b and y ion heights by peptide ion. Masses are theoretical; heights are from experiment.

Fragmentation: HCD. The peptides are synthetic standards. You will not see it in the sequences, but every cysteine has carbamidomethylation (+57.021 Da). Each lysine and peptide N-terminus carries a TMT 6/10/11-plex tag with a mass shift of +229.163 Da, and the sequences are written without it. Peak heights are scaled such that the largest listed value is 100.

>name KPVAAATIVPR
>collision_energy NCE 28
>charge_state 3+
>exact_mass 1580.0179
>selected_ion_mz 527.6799
M/Z, RelativeIntensity, annotation
175.119, 11, y1
272.172, 7, y2
294.218, 100, b1++
371.240, 4, y3
392.278, 26, b3++
427.797, 30, b4++
463.315, 26, b5++
484.324, 7, y4
497.806, 15, y10++
498.834, 26, b6++
549.358, 41, b7++
585.372, 11, y5
587.428, 19, b1
605.900, 30, b8++
655.434, 22, b9++
656.409, 11, y6
727.446, 15, y7
798.483, 15, y8
994.604, 30, y10
//

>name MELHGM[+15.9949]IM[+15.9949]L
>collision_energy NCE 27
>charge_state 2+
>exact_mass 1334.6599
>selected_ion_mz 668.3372
M/Z, RelativeIntensity, annotation
279.137, 20, y2
370.702, 2, b4++
392.221, 14, y3
399.212, 7, b5++
472.730, 46, b6++
490.253, 7, b2
529.272, 64, b7++
539.257, 2, y4
596.278, 8, y5
602.790, 100, b8++
733.337, 4, y6
740.396, 24, b4
797.418, 5, b5
846.421, 2, y7
944.453, 9, b6
1057.537, 6, b7
//

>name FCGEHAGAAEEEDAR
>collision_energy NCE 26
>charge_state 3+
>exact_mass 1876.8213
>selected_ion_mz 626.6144
M/Z, RelativeIntensity, annotation
175.119, 3, y1
246.156, 74, y2
361.183, 3, y3
430.700, 95, b5++
466.218, 54, b6++
490.226, 5, y4
494.729, 37, b7++
509.725, 3, y10++
530.248, 45, b8++
537.269, 1, b2
565.766, 23, b9++
578.255, 14, y11++
594.291, 2, b3
619.268, 11, y5
630.287, 18, b10++
694.809, 11, b11++
723.333, 33, b4
748.311, 17, y6
751.302, 1, y14++
759.330, 6, b12++
816.844, 100, b13++
819.348, 25, y7
852.362, 4, b14++
860.392, 8, b5
890.385, 13, y8
931.429, 2, b6
947.406, 56, y9
1018.444, 30, y10
//